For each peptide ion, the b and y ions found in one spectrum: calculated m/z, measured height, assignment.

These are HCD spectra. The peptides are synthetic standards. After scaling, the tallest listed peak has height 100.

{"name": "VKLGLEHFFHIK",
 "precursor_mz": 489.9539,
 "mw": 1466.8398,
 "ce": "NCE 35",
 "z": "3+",
 "peaks": [[147.113, 100, "y1"], [228.171, 13, "b2"], [260.197, 42, "y2"], [341.255, 9, "b3"], [397.256, 18, "y3"], [414.729, 15, "y6++"], [479.251, 19, "y7++"], [544.324, 20, "y4"], [564.303, 51, "y9++"], [620.846, 91, "y10++"], [684.893, 39, "y11++"], [691.393, 20, "y5"], [828.452, 18, "y6"], [957.494, 10, "y7"], [1127.600, 10, "y9"]]}

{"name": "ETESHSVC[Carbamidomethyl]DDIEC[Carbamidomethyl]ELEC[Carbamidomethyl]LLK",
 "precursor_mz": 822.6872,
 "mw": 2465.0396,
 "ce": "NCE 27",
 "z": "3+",
 "peaks": [[147.113, 45, "y1"], [231.098, 6, "b2"], [260.197, 31, "y2"], [373.281, 14, "y3"], [465.685, 4, "b8++"], [523.198, 3, "b9++"], [532.759, 33, "y8++"], [580.712, 45, "b10++"], [597.281, 8, "y9++"], [637.254, 16, "b11++"], [653.823, 4, "y10++"], [662.354, 65, "y5"], [671.263, 6, "b6"], [701.775, 15, "b12++"], [770.332, 17, "b7"], [775.438, 70, "y6"], [781.790, 6, "b13++"], [846.312, 9, "b14++"], [904.481, 63, "y7"], [1045.389, 12, "b9"], [1064.511, 100, "y8"], [1118.482, 3, "y18++"], [1160.416, 85, "b10"], [1193.554, 78, "y9"], [1273.500, 39, "b11"], [1306.638, 6, "y10"], [1402.543, 25, "b12"]]}

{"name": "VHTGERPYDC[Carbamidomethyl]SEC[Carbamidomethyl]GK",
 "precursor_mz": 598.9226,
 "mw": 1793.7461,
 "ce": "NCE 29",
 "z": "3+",
 "peaks": [[147.113, 7, "y1"], [204.134, 7, "y2"], [237.135, 31, "b2"], [338.182, 3, "b3"], [364.165, 9, "y3"], [493.208, 2, "y4"], [580.240, 2, "y5"], [636.261, 2, "y10++"], [729.293, 16, "y12++"], [740.270, 4, "y6"], [779.817, 100, "y13++"], [848.346, 6, "y14++"], [855.297, 2, "y7"], [1115.413, 2, "y9"]]}

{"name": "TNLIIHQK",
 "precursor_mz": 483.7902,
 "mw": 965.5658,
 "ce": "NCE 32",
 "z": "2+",
 "peaks": [[147.113, 6, "y1"], [216.098, 100, "b2"], [263.161, 1, "y4++"], [275.171, 21, "y2"], [319.703, 1, "y5++"], [329.182, 32, "b3"], [376.245, 4, "y6++"], [412.230, 43, "y3"], [433.266, 5, "y7++"], [442.266, 6, "b4"], [525.314, 53, "y4"], [555.350, 1, "b5"], [638.398, 43, "y5"], [692.409, 1, "b6"], [751.482, 37, "y6"], [820.468, 1, "b7"], [865.525, 4, "y7"]]}